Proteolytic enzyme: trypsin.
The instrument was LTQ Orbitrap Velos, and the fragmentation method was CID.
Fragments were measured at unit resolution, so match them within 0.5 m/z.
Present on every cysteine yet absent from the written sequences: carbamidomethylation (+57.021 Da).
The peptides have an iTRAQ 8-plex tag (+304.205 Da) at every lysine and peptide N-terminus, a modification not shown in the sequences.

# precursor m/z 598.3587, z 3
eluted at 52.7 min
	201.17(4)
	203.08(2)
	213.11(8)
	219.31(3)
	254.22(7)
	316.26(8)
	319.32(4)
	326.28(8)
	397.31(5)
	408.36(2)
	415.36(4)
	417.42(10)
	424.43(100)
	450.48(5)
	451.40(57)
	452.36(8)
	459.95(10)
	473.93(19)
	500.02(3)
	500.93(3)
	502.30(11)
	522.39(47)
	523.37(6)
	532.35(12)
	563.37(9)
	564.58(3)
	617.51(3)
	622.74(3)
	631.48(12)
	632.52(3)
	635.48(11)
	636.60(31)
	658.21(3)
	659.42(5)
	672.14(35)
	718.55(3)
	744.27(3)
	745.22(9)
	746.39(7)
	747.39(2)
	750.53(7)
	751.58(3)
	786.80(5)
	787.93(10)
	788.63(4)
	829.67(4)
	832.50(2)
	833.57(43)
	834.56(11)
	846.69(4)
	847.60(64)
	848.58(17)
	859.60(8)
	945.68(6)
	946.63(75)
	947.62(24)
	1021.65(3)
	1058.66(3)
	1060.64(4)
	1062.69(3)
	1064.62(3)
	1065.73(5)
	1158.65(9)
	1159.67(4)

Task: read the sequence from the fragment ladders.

Taking the precursor at m/z 598.3587 with its charge of 3+, we get a neutral mass of 1792.054 Da.

Reading from the C-terminal end, the y series starts at water plus a proton (19.018):
y1 451.40: +432.38 = K(+304.21)
y2 522.39: +70.99 = A
y3 635.48: +113.09 = L/I
y4 750.53: +115.05 = D
y5 847.60: +97.07 = P
Spacing between the final y ion and MH+: 945.46 = unidentified residues

b ions, from the N-terminus, starting at a proton (1.007):
b2 532.35: +531.34 = a gap, perhaps A + R, or L/I + N, or Q + V, after taking off the terminal +304.21
b 718.55: +186.20 = a gap, perhaps W, or A + D, or E + G, or S + V
b 833.57: +115.02 = D
b 946.63: +113.06 = L/I
b 1158.65: +212.02 = a gap, perhaps D + P, or L/I + V
From the last b ion to the whole peptide (MH+, less water): 616.40 = unidentified residues

That gives <gap 531.34><gap 186.20>DLPDLAK; these steps do not settle the rest. L stands for leucine or isoleucine, which have the same mass.

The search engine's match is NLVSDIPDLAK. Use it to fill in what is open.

(itraq8)-NL weighs 531.332, for the gap of 531.34.
VS weighs 186.100, for the gap of 186.20.
The peptide's calculated mass is 1792.056 Da.

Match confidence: confident
What each peak is: b3²⁺ 316.26 | b5-H2O²⁺ 408.36 | b5²⁺ 417.42 | y5²⁺ 424.43 | y1 451.40 | y1 isotope 452.36 | b6²⁺ 473.93 | y2 522.39 | y2 isotope 523.37 | b2 532.35 | y3-H2O 617.51 | b3 or y9²⁺ 631.48 | y3 635.48 | b9²⁺ 636.60 | b10²⁺ 672.14 | b4 718.55 | y4 750.53 | y4 isotope 751.58 | b5 833.57 | b5 isotope 834.56 | y5 847.60 | y5 isotope 848.58 | b6 946.63 | b6 isotope 947.62 | y7-NH3 1058.66 | b8 1158.65 | b8 isotope 1159.67